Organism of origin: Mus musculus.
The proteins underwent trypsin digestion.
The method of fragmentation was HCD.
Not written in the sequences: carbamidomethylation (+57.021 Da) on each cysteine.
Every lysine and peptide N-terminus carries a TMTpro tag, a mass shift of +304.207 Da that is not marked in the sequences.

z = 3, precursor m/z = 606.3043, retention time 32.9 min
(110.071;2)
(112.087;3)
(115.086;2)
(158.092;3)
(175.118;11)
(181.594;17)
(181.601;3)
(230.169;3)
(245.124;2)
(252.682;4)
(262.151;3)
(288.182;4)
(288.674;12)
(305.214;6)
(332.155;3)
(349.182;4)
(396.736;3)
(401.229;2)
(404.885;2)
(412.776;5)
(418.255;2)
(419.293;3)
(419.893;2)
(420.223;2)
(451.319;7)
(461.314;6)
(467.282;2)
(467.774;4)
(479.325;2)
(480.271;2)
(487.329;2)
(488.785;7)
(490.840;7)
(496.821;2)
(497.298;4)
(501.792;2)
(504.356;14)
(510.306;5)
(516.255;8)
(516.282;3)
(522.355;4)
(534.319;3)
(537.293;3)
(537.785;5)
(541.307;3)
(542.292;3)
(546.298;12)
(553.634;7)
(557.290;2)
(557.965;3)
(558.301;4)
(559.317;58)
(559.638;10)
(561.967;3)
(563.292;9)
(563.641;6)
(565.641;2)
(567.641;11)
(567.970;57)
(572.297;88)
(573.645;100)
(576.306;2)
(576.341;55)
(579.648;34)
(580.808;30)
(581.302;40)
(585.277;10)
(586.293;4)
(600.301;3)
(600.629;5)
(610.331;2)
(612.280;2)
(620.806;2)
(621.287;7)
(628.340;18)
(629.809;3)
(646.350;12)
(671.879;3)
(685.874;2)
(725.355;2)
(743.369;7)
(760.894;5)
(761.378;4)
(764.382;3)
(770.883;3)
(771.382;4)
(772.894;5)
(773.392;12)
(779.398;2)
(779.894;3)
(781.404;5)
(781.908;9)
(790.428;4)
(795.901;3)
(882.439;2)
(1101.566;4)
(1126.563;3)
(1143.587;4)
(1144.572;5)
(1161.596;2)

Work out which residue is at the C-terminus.
R, that is, arginine.

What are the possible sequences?
RDPFRDS[+79.9663]PLSSR, near certain, 99%

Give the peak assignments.
y1 +R 175.118, y2 +S 262.151, y3 +S 349.182, y5 +PL 559.317, y10²⁺ 621.287, b1 +R 461.314, b2 +D 576.341, b2²⁺ 288.674, b5²⁺ +PFR 488.785, b6²⁺ +D 546.298, y1-NH3 158.092, y2-NH3 245.124, y3-NH3 332.155, y5-H2O 541.307, y5-NH3 542.292, y6-H3PO4 628.340, y7-H3PO4 743.369, y10-H3PO4 1143.587, y10-H3PO4²⁺ 572.297, y10-H2O²⁺ 612.280, b5-NH3²⁺ 480.271, b6-H2O²⁺ 537.293, b6-NH3²⁺ 537.785, b7-H3PO4²⁺ 580.808, b9-H3PO4²⁺ 685.874, parent-H3PO4³⁺ 573.645, parent-H2O³⁺ 600.301, parent-NH3³⁺ 600.629, int(PFR) 401.229, int(DPFR) 516.255, Imm-R-NH3 112.087, tag ion 305.214

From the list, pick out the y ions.
y1, y2, y3, y5 and y10.

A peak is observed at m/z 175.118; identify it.
The ion observed at m/z 175.118 is y1. It represents the last residue (R), charge 1+.

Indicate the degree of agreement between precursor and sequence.
Referenced to the computed m/z of 606.3057, the error is -2.4 ppm.

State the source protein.
Heat shock protein beta-8 (Hspb8, Q9JK92), residues 18 to 29.